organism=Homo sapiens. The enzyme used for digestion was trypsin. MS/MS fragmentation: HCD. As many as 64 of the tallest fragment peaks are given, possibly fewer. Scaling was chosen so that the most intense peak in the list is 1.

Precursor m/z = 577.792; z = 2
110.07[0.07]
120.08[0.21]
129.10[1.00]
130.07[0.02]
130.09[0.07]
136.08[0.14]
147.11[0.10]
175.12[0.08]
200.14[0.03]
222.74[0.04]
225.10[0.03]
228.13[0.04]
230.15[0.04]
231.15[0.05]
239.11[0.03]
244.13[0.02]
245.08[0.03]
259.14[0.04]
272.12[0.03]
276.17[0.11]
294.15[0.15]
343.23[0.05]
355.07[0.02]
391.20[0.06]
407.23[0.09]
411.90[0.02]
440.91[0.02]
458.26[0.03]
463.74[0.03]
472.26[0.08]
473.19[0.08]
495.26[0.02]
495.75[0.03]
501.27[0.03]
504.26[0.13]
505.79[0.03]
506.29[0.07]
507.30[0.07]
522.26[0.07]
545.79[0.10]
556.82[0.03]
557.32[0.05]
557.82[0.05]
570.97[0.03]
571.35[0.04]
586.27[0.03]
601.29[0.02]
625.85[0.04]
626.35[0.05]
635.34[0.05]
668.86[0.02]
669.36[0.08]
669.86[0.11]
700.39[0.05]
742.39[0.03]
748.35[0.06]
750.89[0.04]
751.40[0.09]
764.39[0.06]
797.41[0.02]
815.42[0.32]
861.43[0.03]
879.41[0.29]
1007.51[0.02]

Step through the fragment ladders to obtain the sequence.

In neutral form, the 2+ precursor at m/z 577.792 has a mass of 1153.569 Da.

y series (read from the C-terminus; start 19.018, water plus a proton):
y1 147.11: +128.09 = K
y2 294.15: +147.04 = M(+15.99)
y3 407.23: +113.08 = L/I
y4 522.26: +115.03 = D
y5 635.34: +113.08 = L/I
y6 764.39: +129.05 = E
y7 879.41: +115.02 = D
y8 1007.51: +128.10 = K
Last y ion to whole peptide (MH+): 147.07 = F

The b-ion series, read from the N-terminus, with a start of 1.007 (one proton):
b2 276.17: +275.16 = a mass that would fit F + K
b3 391.20: +115.03 = D
b? 748.35: +357.15 = an open gap
b? 861.43: +113.08 = L/I
MH+ - H2O - last b ion: 275.14 = a mass that would fit F + Q, or K + M(+15.99)

Peptide match FKDELDIM[+15.9949]K; calc. mass 1153.569 Da. Note that the steps do not separate L from I.

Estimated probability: 99%
Assigned peaks: 129.10 -> y1-18; 815.42 -> y7-64; 879.41 -> y7; 120.08 -> Imm-F; 294.15 -> y2; 504.26 -> y8(2+); 276.17 -> b2; 545.79 -> p-64(2+); 147.11 -> y1; 407.23 -> y3; 472.26 -> y8-64(2+); 473.19 -> internal-DELD; 522.26 -> y4; 130.09 -> y1-17; 748.35 -> b6; 764.39 -> y6; 391.20 -> b3; 343.23 -> y3-64; 700.39 -> y6-64; 635.34 -> y5; 230.15 -> y2-64; 571.35 -> y5-64; 259.14 -> b2-17; 458.26 -> y4-64; 861.43 -> b7; 495.75 -> y8-17(2+); 1007.51 -> y8